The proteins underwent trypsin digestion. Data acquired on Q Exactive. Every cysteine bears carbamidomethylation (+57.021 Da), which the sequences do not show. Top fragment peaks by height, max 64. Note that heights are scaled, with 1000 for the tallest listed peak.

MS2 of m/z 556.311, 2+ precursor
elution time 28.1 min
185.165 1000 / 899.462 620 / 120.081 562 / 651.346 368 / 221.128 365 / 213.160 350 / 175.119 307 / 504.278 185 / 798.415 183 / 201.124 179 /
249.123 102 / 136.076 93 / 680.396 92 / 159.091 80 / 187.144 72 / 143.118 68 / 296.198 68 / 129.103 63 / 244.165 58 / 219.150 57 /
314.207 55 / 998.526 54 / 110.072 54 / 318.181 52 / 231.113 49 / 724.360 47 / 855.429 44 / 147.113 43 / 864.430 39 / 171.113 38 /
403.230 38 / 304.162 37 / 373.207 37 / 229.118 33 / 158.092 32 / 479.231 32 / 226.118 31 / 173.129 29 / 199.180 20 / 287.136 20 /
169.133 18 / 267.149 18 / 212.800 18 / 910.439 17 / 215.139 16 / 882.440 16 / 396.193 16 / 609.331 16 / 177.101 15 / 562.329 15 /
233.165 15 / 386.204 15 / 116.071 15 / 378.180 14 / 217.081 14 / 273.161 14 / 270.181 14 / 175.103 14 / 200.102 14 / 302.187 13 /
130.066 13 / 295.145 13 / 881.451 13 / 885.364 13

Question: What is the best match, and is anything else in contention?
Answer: LVTFFTVER (confident, 99%)

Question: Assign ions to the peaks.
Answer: y1 = 175.12; y2 = 304.16; y3 = 403.23; y4 = 504.28; y5 = 651.35; y6 = 798.42; y7 = 899.46; y8 = 998.53; b2 = 213.16; b3 = 314.21; y1-NH3 = 158.09; y2-NH3 = 287.14; y3-NH3 = 386.20; y7-H2O = 881.45; y7-NH3 = 882.44; b3-H2O = 296.20; a2 = 185.17; internal-VT-CO = 173.13; internal-VT = 201.12; internal-TF-CO = 221.13; internal-VE = 229.12; internal-TF-H2O = 231.11; internal-TF = 249.12; internal-FF-CO = 267.15; internal-FF = 295.15; internal-TFF-H2O = 378.18; internal-TFF = 396.19; immonium F = 120.08